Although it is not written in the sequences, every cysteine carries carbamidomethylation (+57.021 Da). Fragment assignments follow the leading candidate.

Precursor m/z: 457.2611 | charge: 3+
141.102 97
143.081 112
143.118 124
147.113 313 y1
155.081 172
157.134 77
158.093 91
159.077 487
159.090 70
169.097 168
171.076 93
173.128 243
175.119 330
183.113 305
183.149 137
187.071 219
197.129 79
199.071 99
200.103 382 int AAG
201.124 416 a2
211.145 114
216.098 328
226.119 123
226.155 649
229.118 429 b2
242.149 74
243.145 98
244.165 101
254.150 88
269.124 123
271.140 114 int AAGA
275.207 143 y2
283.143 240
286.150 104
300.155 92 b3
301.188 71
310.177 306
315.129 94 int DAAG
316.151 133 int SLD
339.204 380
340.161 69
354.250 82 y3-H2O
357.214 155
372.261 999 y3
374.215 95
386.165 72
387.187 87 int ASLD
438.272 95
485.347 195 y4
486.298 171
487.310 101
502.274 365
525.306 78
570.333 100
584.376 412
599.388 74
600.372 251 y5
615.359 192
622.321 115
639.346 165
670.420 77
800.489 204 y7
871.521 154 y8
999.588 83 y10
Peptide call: LDAAGAASLDIPKK, 0.99
Chemical formula: C60H104N16O20
Precursor error: +0.1 ppm
Share of listed intensity explained: 34%
Backbone bonds with an ion: 10 of 13
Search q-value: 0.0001
Order taken from the database: L1-D2, G5-A6, S8-L9

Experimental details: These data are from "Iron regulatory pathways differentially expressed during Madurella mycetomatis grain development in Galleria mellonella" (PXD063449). The analysed material came from Madurella mycetomatis. Conditions of this sample: strain: MM55; material: mycelia; treatment: iron limitation; time: 7 days; medium: iron-deplete yeast nitrogen base with glucose and glutamine, pH 6.5; extract: SDS lysate, FASP tryptic digest. Digestion of the proteins employed trypsin. MS2 spectra: HCD, acquired on Q Exactive.